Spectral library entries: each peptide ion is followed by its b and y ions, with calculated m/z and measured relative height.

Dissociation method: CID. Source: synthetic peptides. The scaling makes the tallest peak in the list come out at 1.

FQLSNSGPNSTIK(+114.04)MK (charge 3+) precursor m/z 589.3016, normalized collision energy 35
276.134=0.31 "b_2"
278.153=0.03 "y_2"
317.191=0.02 "y_4++"
367.715=0.01 "y_5++"
389.218=0.08 "b_3"
411.231=0.01 "y_6++"
476.250=0.03 "b_4"
516.779=0.17 "y_8++"
520.291=0.12 "y_3"
545.290=0.12 "y_9++"
633.375=0.11 "y_4"
645.827=0.06 "y_11++"
677.325=0.02 "b_6"
689.343=0.28 "y_12++"
734.347=0.07 "b_7"
744.876=0.02 "b_13++"
745.885=1.00 "y_13++"
809.914=0.02 "y_14++"
810.396=0.04 "b_14++"
821.455=0.05 "y_6"
831.400=0.01 "b_8"
935.498=0.02 "y_7"
945.442=0.01 "b_9"
1032.474=0.02 "b_10"

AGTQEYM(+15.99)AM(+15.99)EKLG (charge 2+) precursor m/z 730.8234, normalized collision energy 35
317.218=0.09 "y_3"
446.261=0.11 "y_4"
487.215=0.09 "b_5"
487.720=0.03 "y_8++"
552.241=0.14 "y_9++"
593.296=0.11 "y_5"
616.270=0.15 "y_10++"
636.765=0.31 "b_11++"
650.278=0.11 "b_6"
664.333=0.15 "y_6"
666.794=0.15 "y_11++"
693.307=1.00 "b_12++"
695.305=0.14 "y_12++"
797.313=0.08 "b_7"
811.369=0.14 "y_7"
868.351=0.08 "b_8"
974.432=0.22 "y_8"
1015.386=0.20 "b_9"
1103.475=0.14 "y_9"
1144.429=0.23 "b_10"
1231.533=0.03 "y_10"
1272.524=0.03 "b_11"

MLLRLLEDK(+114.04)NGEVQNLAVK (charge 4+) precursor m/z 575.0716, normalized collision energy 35
245.132=0.05 "b_2"
246.181=0.02 "y_2"
314.204=0.02 "b_5++"
317.218=0.03 "y_3"
336.706=0.02 "y_6++"
358.216=0.01 "b_3"
370.746=0.04 "b_6++"
386.240=0.04 "y_7++"
430.302=0.02 "y_4"
435.267=0.03 "b_7++"
492.781=0.02 "b_8++"
509.605=0.05 "b_12+++"
514.317=0.02 "b_4"
536.293=0.09 "y_10++"
542.628=0.09 "b_13+++"
544.345=0.09 "y_5"
557.628=0.06 "y_14+++"
585.314=0.01 "b_14+++"
623.328=0.02 "b_15+++"
627.401=0.04 "b_5"
647.357=0.04 "y_16+++"
657.362=0.04 "y_11++"
661.023=0.03 "b_16+++"
670.871=0.02 "b_10++"
672.404=0.12 "y_6"
685.052=1.00 "y_17+++"
699.382=0.03 "b_11++"
714.876=0.04 "y_12++"
717.725=0.04 "b_18+++"
722.746=0.62 "y_18+++"
740.485=0.07 "b_6"
763.903=0.06 "b_12++"
771.472=0.10 "y_7"
779.397=0.11 "y_13++"
813.438=0.03 "b_13++"
835.939=0.01 "y_14++"
869.528=0.02 "b_7"
877.467=0.03 "b_14++"
934.488=0.03 "b_15++"
957.536=0.01 "y_9"
1027.074=0.02 "y_17++"

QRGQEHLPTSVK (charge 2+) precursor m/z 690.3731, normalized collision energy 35
333.213=0.11 "y_3"
425.220=0.11 "b_7++"
519.783=0.05 "y_9++"
524.270=0.05 "b_9++"
531.314=1.00 "y_5"
567.786=0.11 "b_10++"
599.290=0.42 "b_5"
617.320=0.32 "b_11++"
626.344=0.32 "y_11++"
644.398=0.26 "y_6"
736.349=0.16 "b_6"
781.457=0.21 "y_7"
849.433=0.89 "b_7"
910.499=0.11 "y_8"
1233.633=0.05 "b_11"

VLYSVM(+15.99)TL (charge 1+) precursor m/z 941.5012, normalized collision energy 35
376.223=0.06 "b_3"
380.185=0.34 "y_3"
463.255=0.08 "b_4"
479.253=0.18 "y_4"
562.324=0.46 "b_5"
566.285=0.28 "y_5"
709.359=0.76 "b_6"
729.349=1.00 "y_6"
810.407=0.76 "b_7"
842.433=0.14 "y_7"

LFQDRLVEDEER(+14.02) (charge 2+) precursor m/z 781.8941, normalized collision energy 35
261.160=0.01 "b_2"
318.177=0.37 "y_2"
389.218=0.01 "b_3"
447.220=0.49 "y_3"
504.245=0.01 "b_4"
530.275=0.76 "y_8++"
562.247=0.20 "y_4"
587.789=0.03 "y_9++"
623.309=0.01 "b_10++"
651.818=0.03 "y_10++"
660.346=0.10 "b_5"
687.830=0.02 "b_11++"
691.289=0.09 "y_5"
725.352=0.06 "y_11++"
773.430=0.26 "b_6"
790.358=0.09 "y_6"
872.499=0.12 "b_7"
903.442=0.15 "y_7"
1001.541=0.29 "b_8"
1116.568=1.00 "b_9"
1245.611=0.55 "b_10"
1374.654=0.31 "b_11"

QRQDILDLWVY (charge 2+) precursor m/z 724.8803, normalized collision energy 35
281.150=0.09 "y_2"
285.167=0.01 "b_2"
413.226=0.03 "b_3"
467.229=0.07 "y_3"
491.769=0.05 "b_8++"
528.253=0.10 "b_4"
580.313=0.02 "y_4"
584.809=0.59 "b_9++"
634.343=1.00 "b_10++"
641.337=0.06 "b_5"
695.340=0.02 "y_5"
754.421=0.08 "b_6"
808.424=0.03 "y_6"
869.448=0.09 "b_7"
982.532=0.25 "b_8"
1168.611=0.24 "b_9"
1267.679=0.01 "b_10"

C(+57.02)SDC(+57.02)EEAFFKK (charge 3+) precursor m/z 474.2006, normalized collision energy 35
248.070=0.06 "b_2"
285.176=0.12 "y_4++"
320.694=0.31 "y_5++"
363.097=0.12 "b_3"
385.216=0.19 "y_6++"
422.276=0.31 "y_3"
449.737=0.31 "y_7++"
523.128=0.12 "b_4"
529.752=0.38 "y_8++"
569.345=0.44 "y_4"
587.266=1.00 "y_9++"
630.782=0.44 "y_10++"
637.744=0.12 "b_10++"
640.382=0.38 "y_5"
652.170=0.19 "b_5"
769.424=0.06 "y_6"
781.213=0.19 "b_6"
852.250=0.06 "b_7"